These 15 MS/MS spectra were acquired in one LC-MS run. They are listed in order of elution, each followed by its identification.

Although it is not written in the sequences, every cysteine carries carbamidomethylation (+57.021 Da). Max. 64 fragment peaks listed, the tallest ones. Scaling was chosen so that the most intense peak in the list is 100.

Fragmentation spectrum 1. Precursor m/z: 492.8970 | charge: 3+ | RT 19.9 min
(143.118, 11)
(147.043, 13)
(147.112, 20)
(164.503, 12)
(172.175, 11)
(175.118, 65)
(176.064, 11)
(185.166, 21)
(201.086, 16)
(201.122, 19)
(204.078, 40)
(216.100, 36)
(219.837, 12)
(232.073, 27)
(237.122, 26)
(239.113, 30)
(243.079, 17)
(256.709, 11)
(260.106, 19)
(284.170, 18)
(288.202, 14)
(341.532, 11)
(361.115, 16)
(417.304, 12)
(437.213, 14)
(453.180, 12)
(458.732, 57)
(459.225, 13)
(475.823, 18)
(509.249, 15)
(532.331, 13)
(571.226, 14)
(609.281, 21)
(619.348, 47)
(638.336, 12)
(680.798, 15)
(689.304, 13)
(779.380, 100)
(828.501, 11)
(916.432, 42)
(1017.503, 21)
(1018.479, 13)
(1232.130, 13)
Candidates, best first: {"VCAETHCSMLLR": "99%"}
Monoisotopic mass: 1475.6683 Da | Backbone bonds with an ion: 9 of 11 | Protein's organism: Homo sapiens | Order not fixed by the main ion series: A3-E4, M9-L10
Peaks accounted for:
- 779.380: y6
- 175.118: y1
- 458.732: y7++
- 619.348: y5
- 916.432: y7
- 204.078: CA-CO internal
- 239.113: TH internal
- 232.073: CA internal
- 609.281: y10++
- 1017.503: y8
- 260.106: b2
- 361.115: CAE internal
- 201.086: AE internal
- 509.249: y8++
- 680.798: y11-NH3++
- 288.202: y2
- 689.304: y11++
- 532.331: y4

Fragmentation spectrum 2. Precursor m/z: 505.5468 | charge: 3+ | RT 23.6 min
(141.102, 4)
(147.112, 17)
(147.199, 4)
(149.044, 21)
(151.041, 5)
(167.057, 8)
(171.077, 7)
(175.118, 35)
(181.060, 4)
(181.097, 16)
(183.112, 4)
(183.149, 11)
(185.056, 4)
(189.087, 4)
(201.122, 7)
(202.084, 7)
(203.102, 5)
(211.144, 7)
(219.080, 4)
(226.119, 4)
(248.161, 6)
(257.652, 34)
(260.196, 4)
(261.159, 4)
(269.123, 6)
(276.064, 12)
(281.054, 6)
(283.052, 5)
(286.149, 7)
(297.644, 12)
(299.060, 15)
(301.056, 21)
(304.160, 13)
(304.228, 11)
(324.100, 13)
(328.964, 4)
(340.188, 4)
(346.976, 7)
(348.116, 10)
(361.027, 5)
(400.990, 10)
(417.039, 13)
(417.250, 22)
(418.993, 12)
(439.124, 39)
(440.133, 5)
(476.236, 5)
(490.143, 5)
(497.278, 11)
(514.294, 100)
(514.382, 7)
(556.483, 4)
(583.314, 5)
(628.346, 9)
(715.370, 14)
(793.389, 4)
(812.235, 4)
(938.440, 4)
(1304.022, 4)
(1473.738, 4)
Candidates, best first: {"YCDMTESNPLER": "99%"}
Monoisotopic mass: 1513.6177 Da | Backbone bonds with an ion: 8 of 11 | Protein's organism: Homo sapiens | Order not fixed by the main ion series: Y1-C2, M4-E6
Peaks accounted for:
- 514.294: y4
- 439.124: b3
- 175.118: y1
- 257.652: y4++
- 417.250: y3
- 715.370: y6
- 304.160: y2
- 324.100: b2
- 276.064: CD internal
- 497.278: y4-NH3
- 183.149: PL-CO internal
- 628.346: y5
- 211.144: PL internal
- 286.149: y2-H2O
- 340.188: PLE internal

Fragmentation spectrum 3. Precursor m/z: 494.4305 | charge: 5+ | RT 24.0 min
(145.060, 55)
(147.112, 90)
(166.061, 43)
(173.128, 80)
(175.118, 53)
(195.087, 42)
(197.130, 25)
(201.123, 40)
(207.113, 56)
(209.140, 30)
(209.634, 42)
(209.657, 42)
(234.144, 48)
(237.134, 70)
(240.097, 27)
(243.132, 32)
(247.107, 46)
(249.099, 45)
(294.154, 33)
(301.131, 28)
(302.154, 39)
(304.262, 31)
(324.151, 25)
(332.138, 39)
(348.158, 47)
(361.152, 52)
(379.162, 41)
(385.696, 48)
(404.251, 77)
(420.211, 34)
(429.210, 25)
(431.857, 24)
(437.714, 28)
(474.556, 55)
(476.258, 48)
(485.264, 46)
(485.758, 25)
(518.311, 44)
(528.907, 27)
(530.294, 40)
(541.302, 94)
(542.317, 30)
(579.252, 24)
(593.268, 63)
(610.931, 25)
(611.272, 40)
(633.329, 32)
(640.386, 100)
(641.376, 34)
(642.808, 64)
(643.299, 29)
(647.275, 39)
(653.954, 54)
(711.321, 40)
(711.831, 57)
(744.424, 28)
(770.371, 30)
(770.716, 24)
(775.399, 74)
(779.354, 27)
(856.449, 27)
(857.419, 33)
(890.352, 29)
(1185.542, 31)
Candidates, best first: {"GSFSIQYTYHVDANDHDQSRK": "99%"}
Monoisotopic mass: 2467.1153 Da | Backbone bonds with an ion: 10 of 20 | Protein's organism: Homo sapiens | Order not fixed by the main ion series: G1-S2, F3-S4, I5-T8, D12-D15, Q18-R20
Peaks accounted for:
- 147.112: y1
- 642.808: y11++
- 593.268: y10++
- 474.556: y12+++
- 145.060: b2
- 361.152: b4-H2O
- 385.696: y6++
- 518.311: y4
- 379.162: b4
- 711.321: y12++
- 633.329: y5
- 1185.542: y10
- 528.907: y13+++

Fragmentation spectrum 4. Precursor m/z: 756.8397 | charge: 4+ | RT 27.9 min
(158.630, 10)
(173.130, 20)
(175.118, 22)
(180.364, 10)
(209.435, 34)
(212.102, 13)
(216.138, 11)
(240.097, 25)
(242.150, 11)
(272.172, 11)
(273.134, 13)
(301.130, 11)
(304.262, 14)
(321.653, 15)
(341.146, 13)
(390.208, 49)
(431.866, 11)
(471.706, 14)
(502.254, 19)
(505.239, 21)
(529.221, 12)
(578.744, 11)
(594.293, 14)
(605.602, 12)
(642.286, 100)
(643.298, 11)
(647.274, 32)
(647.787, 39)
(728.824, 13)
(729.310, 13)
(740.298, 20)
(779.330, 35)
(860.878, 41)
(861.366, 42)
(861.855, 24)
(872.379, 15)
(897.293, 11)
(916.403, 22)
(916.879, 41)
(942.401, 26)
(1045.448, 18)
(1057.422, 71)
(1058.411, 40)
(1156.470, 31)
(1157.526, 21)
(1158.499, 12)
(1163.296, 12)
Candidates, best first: {"(-17.03)-QQTESKGSFSIQYTYHVDANDHDQSR": "99%"}
Monoisotopic mass: 3023.3282 Da | Backbone bonds with an ion: 13 of 25 | Protein's organism: Homo sapiens | Order not fixed by the main ion series: Q1-Q2, E4-Q12, A19-D21, Q24-S25
Peaks accounted for:
- 642.286: y5
- 1057.422: y9
- 390.208: y3
- 860.878: y14++
- 779.330: y13++
- 647.274: y11++
- 942.401: y8
- 240.097: b2
- 916.403: y15-NH3++
- 175.118: y1
- 505.239: y4
- 740.298: y6-NH3
- 1045.448: b10-H2O
- 321.653: y5++
- 471.706: y8++
- 341.146: b3
- 212.102: a2
- 728.824: y12++
- 273.134: YH-CO internal
- 529.221: y9++
- 578.744: y10++
- 301.130: YH internal
- 242.150: IQ internal

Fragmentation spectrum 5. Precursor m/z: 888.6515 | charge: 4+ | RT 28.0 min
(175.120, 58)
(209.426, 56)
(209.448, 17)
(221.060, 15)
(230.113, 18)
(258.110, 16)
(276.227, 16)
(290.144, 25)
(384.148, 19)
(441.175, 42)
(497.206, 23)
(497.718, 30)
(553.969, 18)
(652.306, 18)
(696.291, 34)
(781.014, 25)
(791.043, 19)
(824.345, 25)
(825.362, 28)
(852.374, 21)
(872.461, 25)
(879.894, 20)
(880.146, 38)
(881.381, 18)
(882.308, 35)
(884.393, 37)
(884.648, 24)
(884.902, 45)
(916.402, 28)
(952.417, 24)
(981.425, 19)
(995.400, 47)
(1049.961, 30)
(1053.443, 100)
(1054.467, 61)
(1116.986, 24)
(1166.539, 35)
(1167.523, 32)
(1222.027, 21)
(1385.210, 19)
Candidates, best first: {"QESSESHNIVITEHEVAQDDHLTQQYNEDR": "90%"}
Monoisotopic mass: 3550.5833 Da | Backbone bonds with an ion: 10 of 29 | Protein's organism: Homo sapiens | Order not fixed by the main ion series: Q1-E2, S3-E15, V16-D20, Y26-E28
Peaks accounted for:
- 1053.443: y8
- 175.120: y1
- 995.400: b9-NH3
- 884.902: parent-NH3++++ iso2
- 441.175: b8-H2O++
- 884.393: parent-NH3++++
- 882.308: b8-NH3
- 1166.539: y9
- 696.291: y5
- 497.718: b9-H2O++
- 916.402: y15++
- 824.345: y6
- 290.144: y2
- 884.648: parent-NH3++++ iso1
- 952.417: y7
- 852.374: b15-NH3++
- 384.148: b7-H2O++
- 652.306: y10++
- 230.113: a2
- 258.110: b2

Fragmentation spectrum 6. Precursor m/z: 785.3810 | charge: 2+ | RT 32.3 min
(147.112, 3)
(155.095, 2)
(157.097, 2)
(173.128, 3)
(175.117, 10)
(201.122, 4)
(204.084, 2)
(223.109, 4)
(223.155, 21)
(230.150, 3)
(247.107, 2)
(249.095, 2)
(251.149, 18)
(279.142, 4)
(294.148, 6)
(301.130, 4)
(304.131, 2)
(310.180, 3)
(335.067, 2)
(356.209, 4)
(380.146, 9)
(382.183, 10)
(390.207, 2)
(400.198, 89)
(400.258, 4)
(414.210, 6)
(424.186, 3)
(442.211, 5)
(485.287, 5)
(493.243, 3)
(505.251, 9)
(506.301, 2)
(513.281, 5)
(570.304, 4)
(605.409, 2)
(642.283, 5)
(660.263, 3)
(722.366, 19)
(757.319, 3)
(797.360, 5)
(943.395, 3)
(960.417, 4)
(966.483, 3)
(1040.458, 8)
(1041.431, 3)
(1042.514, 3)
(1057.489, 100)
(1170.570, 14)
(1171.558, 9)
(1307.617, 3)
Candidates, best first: {"VYHLPYYEACVR": "99%"}
Monoisotopic mass: 1568.7446 Da | Backbone bonds with an ion: 7 of 11 | Protein's organism: Homo sapiens | Order not fixed by the main ion series: V1-Y2, Y7-E8, A9-V11
Peaks accounted for:
- 1057.489: y8
- 400.198: b3
- 223.155: HL-CO internal
- 251.149: HL internal
- 1170.570: y9
- 382.183: b3-H2O
- 175.117: y1
- 505.251: y4
- 1040.458: y8-NH3
- 414.210: YHL internal
- 485.287: a4
- 513.281: b4
- 797.360: y6
- 301.130: YH internal
- 960.417: y7
- 424.186: PYY internal
- 1307.617: y10
- 943.395: y7-NH3

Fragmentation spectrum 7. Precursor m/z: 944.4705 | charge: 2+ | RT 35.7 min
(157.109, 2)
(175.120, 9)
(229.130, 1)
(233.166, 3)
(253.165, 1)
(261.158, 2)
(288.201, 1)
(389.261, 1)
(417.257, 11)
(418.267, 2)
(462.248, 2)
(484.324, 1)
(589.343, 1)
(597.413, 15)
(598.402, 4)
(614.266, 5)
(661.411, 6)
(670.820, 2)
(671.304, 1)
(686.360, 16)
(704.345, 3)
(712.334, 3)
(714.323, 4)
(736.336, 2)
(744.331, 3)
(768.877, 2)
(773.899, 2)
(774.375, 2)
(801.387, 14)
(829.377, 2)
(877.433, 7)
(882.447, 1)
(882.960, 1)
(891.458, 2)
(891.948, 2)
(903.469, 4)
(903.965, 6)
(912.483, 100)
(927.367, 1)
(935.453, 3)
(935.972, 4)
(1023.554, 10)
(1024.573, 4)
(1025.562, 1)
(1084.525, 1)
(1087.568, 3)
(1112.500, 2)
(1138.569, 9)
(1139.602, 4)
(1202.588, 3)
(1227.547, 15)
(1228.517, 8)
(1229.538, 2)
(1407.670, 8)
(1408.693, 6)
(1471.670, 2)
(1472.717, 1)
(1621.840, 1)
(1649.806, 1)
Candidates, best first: {"FLRPGDDSSHDLM(+15.99)LLR": "99%"}
Monoisotopic mass: 1886.9309 Da | Backbone bonds with an ion: 10 of 15 | Protein's organism: Homo sapiens | Order not fixed by the main ion series: F1-L2, P4-D6, S8-H10
Peaks accounted for:
- 686.360: b6
- 1227.547: b11
- 801.387: b7
- 417.257: b3
- 1023.554: y9-CH4SO
- 175.120: y1
- 661.411: y5
- 614.266: b11++
- 935.972: parent-NH3++
- 233.166: a2
- 704.345: y13-CH4SO++
- 935.453: parent-H2O++
- 744.331: b13++
- 1087.568: y9
- 1202.588: y10
- 1471.670: y13
- 670.820: b12++
- 736.336: y13++
- 261.158: b2
- 157.109: y1-H2O
- 1112.500: b10
- 389.261: a3
- 288.201: y2
- 484.324: y4-CH4SO

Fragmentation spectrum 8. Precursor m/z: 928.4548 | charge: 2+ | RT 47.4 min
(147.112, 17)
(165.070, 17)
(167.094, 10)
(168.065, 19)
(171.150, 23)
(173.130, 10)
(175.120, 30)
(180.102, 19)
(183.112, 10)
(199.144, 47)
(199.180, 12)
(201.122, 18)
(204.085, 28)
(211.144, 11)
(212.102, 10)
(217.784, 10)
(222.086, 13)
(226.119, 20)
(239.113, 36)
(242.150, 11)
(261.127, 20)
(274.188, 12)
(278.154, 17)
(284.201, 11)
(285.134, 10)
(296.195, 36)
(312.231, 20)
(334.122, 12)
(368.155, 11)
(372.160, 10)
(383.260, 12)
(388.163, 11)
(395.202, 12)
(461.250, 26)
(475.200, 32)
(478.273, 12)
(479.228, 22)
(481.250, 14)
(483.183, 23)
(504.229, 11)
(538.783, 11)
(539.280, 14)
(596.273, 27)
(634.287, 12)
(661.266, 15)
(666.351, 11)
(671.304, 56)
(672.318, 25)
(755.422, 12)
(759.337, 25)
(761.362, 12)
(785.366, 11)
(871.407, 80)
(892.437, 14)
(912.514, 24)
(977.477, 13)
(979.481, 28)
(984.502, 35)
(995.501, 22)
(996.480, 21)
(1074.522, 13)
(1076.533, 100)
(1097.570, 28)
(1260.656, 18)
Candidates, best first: {"THEDLYIIPIPNCDR": "99%"}
Monoisotopic mass: 1854.8934 Da | Backbone bonds with an ion: 9 of 14 | Protein's organism: Homo sapiens | Order not fixed by the main ion series: T1-H2, P9-I10, P11-D14
Peaks accounted for:
- 871.407: y7
- 239.113: b2
- 984.502: y8
- 175.120: y1
- 1097.570: y9
- 596.273: b5
- 759.337: b6
- 483.183: b4
- 1260.656: y10
- 661.266: y5
- 368.155: b3

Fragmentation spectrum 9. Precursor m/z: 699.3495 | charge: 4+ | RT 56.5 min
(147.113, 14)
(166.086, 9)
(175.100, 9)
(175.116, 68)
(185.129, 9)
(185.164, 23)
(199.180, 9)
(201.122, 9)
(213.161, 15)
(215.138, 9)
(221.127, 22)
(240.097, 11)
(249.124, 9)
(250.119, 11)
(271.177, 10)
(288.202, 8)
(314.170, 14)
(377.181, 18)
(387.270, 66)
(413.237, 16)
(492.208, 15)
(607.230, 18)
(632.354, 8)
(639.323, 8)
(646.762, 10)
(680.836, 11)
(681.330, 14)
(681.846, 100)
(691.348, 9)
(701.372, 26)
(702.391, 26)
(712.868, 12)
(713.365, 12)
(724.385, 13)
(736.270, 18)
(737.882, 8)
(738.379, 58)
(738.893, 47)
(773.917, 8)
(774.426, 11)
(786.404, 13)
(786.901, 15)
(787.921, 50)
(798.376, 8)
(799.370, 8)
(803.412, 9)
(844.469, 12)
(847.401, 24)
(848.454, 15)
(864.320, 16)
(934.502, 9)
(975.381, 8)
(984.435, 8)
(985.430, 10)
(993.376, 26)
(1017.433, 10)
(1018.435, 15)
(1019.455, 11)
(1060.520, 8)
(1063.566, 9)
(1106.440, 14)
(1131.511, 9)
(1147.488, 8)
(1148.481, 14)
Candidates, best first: {"AREQTFGGVNYFFDVEVGRTICTK": "90%"}
Monoisotopic mass: 2793.3544 Da | Backbone bonds with an ion: 8 of 23 | Protein's organism: Homo sapiens | Order not fixed by the main ion series: A1-G8, V9-N10, D14-V15, V17-T23
Peaks accounted for:
- 847.401: b8
- 786.901: y13++ iso1
- 147.113: y1
- 786.404: y13++
- 713.365: y12++ iso1
- 712.868: y12++
- 934.502: y8
- 1063.566: y9
- 1060.520: b10
- 639.323: y11++

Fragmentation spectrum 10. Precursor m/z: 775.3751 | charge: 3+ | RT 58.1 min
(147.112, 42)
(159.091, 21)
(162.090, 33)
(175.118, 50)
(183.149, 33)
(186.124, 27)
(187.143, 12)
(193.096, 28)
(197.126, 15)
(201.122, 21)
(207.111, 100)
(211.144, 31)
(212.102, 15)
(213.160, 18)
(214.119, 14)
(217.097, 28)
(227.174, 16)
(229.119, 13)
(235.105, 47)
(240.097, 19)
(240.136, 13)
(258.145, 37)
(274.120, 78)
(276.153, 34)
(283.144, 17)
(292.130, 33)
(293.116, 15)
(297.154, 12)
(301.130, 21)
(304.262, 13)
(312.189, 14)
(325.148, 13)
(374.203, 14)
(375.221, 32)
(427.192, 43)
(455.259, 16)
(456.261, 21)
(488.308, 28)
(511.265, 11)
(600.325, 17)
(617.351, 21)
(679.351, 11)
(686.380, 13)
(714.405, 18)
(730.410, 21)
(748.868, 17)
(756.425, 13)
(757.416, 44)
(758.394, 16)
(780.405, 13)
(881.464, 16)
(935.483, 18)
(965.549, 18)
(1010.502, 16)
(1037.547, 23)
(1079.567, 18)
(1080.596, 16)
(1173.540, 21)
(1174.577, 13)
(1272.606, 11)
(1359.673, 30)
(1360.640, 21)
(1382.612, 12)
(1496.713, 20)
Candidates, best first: {"FSGYPLYHSVYETYELVEK": "99%"}
Monoisotopic mass: 2323.1049 Da | Backbone bonds with an ion: 13 of 18 | Order not fixed by the main ion series: F1-S2, P5-Y7, S9-Y11
Peaks accounted for:
- 207.111: a2
- 274.120: b3-H2O
- 235.105: b2
- 147.112: y1
- 258.145: y2-H2O
- 276.153: y2
- 183.149: PL-CO internal
- 292.130: b3
- 375.221: y3
- 211.144: PL internal
- 1359.673: y11
- 488.308: y4
- 217.097: b2-H2O
- 201.122: VE-CO internal
- 301.130: YH internal
- 617.351: y5
- 1496.713: y12
- 935.483: y15++
- 213.160: LV internal
- 748.868: y12++
- 600.325: y5-NH3
- 1010.502: y8
- 881.464: y7
- 229.119: VE internal
- 780.405: y6
- 511.265: PLYH internal

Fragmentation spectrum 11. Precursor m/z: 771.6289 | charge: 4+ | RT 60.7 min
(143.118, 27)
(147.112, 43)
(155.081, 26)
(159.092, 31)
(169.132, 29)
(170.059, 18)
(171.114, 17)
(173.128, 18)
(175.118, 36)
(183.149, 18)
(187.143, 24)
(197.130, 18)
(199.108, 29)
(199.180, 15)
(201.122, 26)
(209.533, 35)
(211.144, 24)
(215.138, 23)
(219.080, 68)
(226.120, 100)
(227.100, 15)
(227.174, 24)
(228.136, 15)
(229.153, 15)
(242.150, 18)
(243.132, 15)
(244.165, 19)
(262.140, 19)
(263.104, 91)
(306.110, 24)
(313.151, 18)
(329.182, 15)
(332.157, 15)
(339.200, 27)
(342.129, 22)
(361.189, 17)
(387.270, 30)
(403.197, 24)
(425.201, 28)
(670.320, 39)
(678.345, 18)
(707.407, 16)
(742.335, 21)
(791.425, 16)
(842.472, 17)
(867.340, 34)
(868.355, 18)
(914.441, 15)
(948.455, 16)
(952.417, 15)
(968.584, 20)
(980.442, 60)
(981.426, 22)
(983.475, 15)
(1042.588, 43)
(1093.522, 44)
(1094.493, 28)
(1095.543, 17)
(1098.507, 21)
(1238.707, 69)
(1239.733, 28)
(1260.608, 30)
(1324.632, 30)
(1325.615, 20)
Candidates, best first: {"FHGTCTYILLQSPQLPEDGALM(+15.99)AVYDK": "90%"}
Monoisotopic mass: 3082.4780 Da | Backbone bonds with an ion: 10 of 26 | Protein's organism: Homo sapiens | Order not fixed by the main ion series: F1-Y7, L10-L15, P16-E17, G19-L21, M22-V24
Peaks accounted for:
- 980.442: b8
- 1093.522: b9
- 147.112: y1
- 867.340: b7
- 1260.608: y12-CH4SO
- 1324.632: y12
- 425.201: y3
- 742.335: y6
- 1098.507: y10
- 262.140: y2
- 678.345: y6-CH4SO
- 791.425: y7-CH4SO
- 983.475: y9

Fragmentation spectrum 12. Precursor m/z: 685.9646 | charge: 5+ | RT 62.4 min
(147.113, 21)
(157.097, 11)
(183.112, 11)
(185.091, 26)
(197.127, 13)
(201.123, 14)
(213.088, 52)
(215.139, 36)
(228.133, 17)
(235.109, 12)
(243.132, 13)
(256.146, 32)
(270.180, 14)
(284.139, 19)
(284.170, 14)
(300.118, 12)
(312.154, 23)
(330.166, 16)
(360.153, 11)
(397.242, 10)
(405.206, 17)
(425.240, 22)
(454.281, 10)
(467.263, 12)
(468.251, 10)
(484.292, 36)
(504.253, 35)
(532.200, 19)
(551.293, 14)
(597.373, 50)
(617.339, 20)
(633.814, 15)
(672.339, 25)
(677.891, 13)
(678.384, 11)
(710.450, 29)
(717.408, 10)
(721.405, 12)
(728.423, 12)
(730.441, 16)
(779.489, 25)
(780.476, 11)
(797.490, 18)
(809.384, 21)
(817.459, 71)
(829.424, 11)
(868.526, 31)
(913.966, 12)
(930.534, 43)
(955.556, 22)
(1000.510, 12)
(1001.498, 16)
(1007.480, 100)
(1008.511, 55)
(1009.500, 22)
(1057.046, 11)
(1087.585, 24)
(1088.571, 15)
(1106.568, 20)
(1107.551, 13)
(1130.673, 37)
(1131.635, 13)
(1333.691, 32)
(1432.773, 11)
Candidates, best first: {"KGANLLLSASPDFGDIAVSHVGAVVPTHGFSSFK": "90%"}
Monoisotopic mass: 3424.7779 Da | Backbone bonds with an ion: 15 of 33 | Protein's organism: Homo sapiens | Order not fixed by the main ion series: K1-L5, P11-I16, A17-H20, G22-V24, P26-T27, G29-F30, S31-F33
Peaks accounted for:
- 1007.480: y9
- 597.373: b6
- 484.292: b5
- 504.253: y9++
- 1333.691: y13
- 868.526: b9
- 710.450: b7
- 672.339: y6
- 779.489: b8-H2O
- 955.556: b10
- 147.113: y1
- 809.384: y7
- 1106.568: y10
- 797.490: b8
- 405.206: y7++
- 228.133: VGA internal
- 1088.571: y10-H2O
- 270.180: AVV internal
- 300.118: SPD internal
- 467.263: b5-NH3
- 913.966: y18++
- 780.476: b8-NH3
- 1432.773: y14
- 468.251: y4
- 397.242: VVPT internal

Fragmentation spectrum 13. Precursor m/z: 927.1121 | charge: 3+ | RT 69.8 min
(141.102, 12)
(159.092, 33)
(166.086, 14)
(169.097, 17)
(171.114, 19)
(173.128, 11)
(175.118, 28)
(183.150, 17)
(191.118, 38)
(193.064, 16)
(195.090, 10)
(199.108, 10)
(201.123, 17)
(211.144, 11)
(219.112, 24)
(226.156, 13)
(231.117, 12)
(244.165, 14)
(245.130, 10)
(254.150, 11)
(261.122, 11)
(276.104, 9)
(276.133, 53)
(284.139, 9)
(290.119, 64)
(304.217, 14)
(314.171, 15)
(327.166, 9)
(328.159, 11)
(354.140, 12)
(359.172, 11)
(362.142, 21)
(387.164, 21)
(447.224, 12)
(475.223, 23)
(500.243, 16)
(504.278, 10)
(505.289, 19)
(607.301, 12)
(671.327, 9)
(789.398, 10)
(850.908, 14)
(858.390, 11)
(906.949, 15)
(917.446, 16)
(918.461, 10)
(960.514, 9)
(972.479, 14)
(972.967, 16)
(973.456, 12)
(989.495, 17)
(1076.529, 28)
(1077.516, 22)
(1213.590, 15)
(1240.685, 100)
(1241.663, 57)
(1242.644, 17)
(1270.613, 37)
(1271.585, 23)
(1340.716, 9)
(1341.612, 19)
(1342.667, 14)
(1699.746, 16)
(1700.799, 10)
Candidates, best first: {"AFGAGADFVMLGGMLAGHSESGGELIER": "90%"}
Monoisotopic mass: 2778.3105 Da | Backbone bonds with an ion: 11 of 27 | Protein's organism: Homo sapiens | Order not fixed by the main ion series: A1-F2, A4-A6, D7-V9, L11-L15, E20-E27
Peaks accounted for:
- 276.133: b3
- 191.118: a2
- 1270.613: y12
- 1076.529: y10
- 175.118: y1
- 219.112: b2
- 475.223: b6
- 989.495: y9
- 1213.590: y11
- 906.949: y18++
- 972.479: y19++
- 354.140: HSE internal
- 607.301: y11++
- 671.327: y13++

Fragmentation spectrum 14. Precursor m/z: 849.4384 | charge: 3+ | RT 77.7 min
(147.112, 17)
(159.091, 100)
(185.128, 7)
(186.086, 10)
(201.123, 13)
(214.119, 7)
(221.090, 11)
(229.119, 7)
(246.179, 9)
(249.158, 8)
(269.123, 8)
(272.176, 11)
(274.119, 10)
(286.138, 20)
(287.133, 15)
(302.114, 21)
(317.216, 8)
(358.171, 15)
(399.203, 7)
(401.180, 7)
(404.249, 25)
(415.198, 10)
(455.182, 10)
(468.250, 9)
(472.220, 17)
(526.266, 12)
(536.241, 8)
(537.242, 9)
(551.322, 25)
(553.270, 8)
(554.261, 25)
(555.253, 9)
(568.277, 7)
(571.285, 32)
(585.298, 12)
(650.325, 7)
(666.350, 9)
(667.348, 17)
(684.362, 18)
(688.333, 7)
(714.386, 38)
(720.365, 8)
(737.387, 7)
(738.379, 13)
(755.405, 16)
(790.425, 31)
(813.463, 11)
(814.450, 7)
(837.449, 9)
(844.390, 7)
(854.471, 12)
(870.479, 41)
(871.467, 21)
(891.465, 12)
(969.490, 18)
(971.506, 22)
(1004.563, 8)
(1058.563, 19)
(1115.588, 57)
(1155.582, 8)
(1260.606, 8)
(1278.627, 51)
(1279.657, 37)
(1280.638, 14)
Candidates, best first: {"ATNANVIAVDWIYGSTGVYFSAVK": "99%"}
Monoisotopic mass: 2545.2853 Da | Backbone bonds with an ion: 21 of 23 | Protein's organism: Homo sapiens | Order not fixed by the main ion series: A1-N3
Peaks accounted for:
- 159.091: Imm-W
- 1115.588: y11
- 1278.627: y12
- 870.479: y8
- 714.386: y6
- 571.285: b6
- 554.261: b6-NH3
- 551.322: y5
- 404.249: y4
- 971.506: y9
- 302.114: DW internal
- 286.138: AVD internal
- 1058.563: y10
- 969.490: b10
- 684.362: b7
- 147.112: y1
- 667.348: b7-NH3
- 472.220: b5
- 755.405: b8
- 358.171: b4
- 287.133: b3
- 738.379: b8-NH3
- 854.471: b9
- 221.090: YG internal
- 813.463: y7
- 455.182: b5-NH3
- 415.198: DWI internal
- 186.086: NA internal
- 274.119: DW-CO internal
- 837.449: b9-NH3
- 666.350: b7-H2O
- 246.179: y2
- 1260.606: y12-H2O
- 1155.582: b11
- 317.216: y3
- 269.123: b3-H2O
- 553.270: b6-H2O
- 401.180: VDW internal
- 737.387: b8-H2O
- 185.128: IA internal
- 214.119: NV internal

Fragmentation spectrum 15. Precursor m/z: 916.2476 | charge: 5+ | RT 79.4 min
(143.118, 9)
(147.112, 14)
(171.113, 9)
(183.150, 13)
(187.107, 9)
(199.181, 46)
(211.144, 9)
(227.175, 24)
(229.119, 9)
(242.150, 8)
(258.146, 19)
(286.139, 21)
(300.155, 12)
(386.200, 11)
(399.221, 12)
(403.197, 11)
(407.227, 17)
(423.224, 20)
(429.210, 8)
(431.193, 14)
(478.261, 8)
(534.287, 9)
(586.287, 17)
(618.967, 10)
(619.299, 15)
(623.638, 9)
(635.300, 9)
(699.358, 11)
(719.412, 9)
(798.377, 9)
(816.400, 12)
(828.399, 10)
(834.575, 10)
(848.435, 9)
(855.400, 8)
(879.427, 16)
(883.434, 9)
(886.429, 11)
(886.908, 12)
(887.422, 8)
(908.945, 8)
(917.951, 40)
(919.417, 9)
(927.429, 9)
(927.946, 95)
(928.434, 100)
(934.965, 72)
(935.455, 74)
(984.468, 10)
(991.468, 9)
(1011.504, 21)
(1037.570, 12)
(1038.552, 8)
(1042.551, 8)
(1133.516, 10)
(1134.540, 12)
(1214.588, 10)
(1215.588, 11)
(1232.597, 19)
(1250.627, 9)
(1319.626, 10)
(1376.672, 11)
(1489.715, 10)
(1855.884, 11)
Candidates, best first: {"LIMYSAHDTTVSGLQM(+15.99)ALDVYNGLLPPYASCHLTELYFEK": "90%"}
Monoisotopic mass: 4576.2004 Da | Backbone bonds with an ion: 16 of 39 | Protein's organism: Homo sapiens | Order not fixed by the main ion series: M3-H7, D8-T10, Q15-L24, P27-H32, L33-T34, F38-E39
Peaks accounted for:
- 927.946: y15++
- 199.181: a2
- 227.175: b2
- 423.224: y3
- 1232.597: b11
- 258.146: y2-H2O
- 586.287: y4
- 879.427: y14++
- 619.299: y15+++ iso1
- 147.112: y1
- 300.155: ALD internal
- 816.400: b7
- 399.221: ALDV internal
- 1215.588: b11-H2O iso1
- 386.200: SGLQ internal
- 699.358: y5
- 1376.672: b13
- 1133.516: b10
- 984.468: y16++
- 828.399: y6
- 1489.715: b14
- 618.967: y15+++
- 1214.588: b11-H2O
- 1319.626: b12
- 1250.627: b34+++
- 919.417: y15-NH3++
- 429.210: PPYA internal
- 1042.551: y8

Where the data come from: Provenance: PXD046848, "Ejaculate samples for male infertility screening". In terms of species, the sample is from Homo sapiens. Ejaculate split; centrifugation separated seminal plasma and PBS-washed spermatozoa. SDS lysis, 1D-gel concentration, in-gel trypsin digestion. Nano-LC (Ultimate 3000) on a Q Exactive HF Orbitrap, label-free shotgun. Conditions of this sample: material: seminal plasma; clinical group: healthy normozoospermic fertile. The enzyme used for digestion was trypsin. Spectra were acquired on Q Exactive HF.